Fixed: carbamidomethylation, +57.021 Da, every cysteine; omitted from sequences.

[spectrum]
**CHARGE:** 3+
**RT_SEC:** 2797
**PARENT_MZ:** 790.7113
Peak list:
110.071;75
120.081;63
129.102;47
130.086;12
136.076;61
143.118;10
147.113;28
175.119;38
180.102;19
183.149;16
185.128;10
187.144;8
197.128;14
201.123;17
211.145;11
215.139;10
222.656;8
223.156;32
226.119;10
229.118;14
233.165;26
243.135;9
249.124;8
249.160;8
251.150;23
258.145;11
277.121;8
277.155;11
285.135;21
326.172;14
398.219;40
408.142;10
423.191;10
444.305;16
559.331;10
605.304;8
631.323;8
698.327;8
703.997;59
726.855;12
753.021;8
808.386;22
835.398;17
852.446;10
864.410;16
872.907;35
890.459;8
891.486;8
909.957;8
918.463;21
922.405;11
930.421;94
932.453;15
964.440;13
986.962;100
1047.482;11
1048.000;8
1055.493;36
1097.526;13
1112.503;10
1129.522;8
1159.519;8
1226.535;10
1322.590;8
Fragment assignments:
  175.119 y1
  444.305 y3
  222.656 y3++
  559.331 y4
  932.453 y7
  726.855 y11++
  808.386 y12++
  872.907 y13++
  930.421 y14++
  986.962 y15++
  1055.493 y16++
  703.997 y16+++
  753.021 y17+++
  398.219 b3
  1159.519 y9-NH3
  1322.590 y10-NH3
  233.165 a2
  201.123 int(LD-CO)
  223.156 int(HL-CO)
  229.118 int(LD)
  249.160 int(YL-CO)
  251.150 int(HL)
  277.155 int(YL)
  285.135 int(FH)
  408.142 int(DEY)
  110.071 immonium H
  120.081 immonium F
  136.076 immonium Y
Proposed sequence: IFHLDEYLYTE(me)EEDDLRR
P(correct): 50%
Other possibilities: IFHLDEYLYTEE(me)EDDLRR, probability 15%; IFHLDEYLYTEEE(me)DDLRR, probability 15%; something unlisted, probability 20%
Measured neutral mass: 2369.112 Da

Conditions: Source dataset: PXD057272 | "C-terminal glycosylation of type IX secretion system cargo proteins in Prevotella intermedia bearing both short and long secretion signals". Species of origin: Prevotella intermedia ATCC 25611 = DSM 20706. The sample: strain: ATCC 25611; medium: brain-heart infusion and tryptic soy broth with hemin, vitamin K and cysteine; time: 24 h growth. Protein digestion was performed with trypsin. Instrument = Orbitrap Fusion Lumos.